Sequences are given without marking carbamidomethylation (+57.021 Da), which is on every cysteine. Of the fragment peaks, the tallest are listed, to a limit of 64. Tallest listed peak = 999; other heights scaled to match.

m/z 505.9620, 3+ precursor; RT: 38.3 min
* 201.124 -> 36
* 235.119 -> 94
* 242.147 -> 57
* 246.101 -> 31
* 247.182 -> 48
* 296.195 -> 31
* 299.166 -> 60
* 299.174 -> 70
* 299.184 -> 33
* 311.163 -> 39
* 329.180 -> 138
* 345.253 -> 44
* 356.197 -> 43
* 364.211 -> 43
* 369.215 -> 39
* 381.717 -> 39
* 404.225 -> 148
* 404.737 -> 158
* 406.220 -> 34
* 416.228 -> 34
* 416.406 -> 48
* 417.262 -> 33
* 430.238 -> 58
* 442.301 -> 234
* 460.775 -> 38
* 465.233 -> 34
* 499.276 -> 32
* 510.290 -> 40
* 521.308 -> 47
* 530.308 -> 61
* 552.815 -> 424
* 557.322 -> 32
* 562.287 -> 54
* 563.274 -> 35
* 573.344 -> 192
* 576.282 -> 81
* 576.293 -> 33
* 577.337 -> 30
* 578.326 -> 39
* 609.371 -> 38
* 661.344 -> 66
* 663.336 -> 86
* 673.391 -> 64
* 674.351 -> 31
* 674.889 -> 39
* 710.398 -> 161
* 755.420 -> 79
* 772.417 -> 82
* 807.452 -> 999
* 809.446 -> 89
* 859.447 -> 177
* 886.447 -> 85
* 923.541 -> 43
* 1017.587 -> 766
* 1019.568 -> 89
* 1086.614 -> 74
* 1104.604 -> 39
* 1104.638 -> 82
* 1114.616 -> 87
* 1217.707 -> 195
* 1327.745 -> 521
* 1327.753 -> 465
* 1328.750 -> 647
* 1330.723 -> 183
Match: AVQISPLPHMPVVK, 99%
PTMs: none
Chemical formula: C70H118N18O17S
Error: -0.1 ppm
Share of listed intensity explained: 63%
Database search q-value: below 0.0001
Precursor neutral mass: 1514.864 Da
Stretches of unproven order: A1-V2, V12-K14
What each peak is: 345.253 y3, 442.301 y4, 573.344 y5, 710.398 y6, 807.452 y7, 404.225 y7^2+, 460.775 y8^2+, 1017.587 y9, 1104.638 y10, 552.815 y10^2+, 1217.707 y11, 673.391 y12^2+, 299.174 b3, 1086.614 y10-H2O, 1327.753 y12-H2O, 1328.750 y12-NH3, 578.326 b6-H2O, 201.124 int(IS), 235.119 int(PH), 296.195 int(PVV), 329.180 int(QIS), 576.293 int(PLPHM), 661.344 int(PHMPVV)

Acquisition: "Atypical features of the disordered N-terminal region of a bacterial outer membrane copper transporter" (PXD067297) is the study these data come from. The sample was obtained from Caulobacter vibrioides NA1000. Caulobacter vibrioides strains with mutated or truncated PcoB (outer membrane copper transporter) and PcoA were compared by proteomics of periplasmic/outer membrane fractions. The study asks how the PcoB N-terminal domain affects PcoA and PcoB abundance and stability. Recorded for this sample: strain: NA1000; medium: PYE. The proteins had been digested by trypsin. Acquisition was done on timsTOF Pro.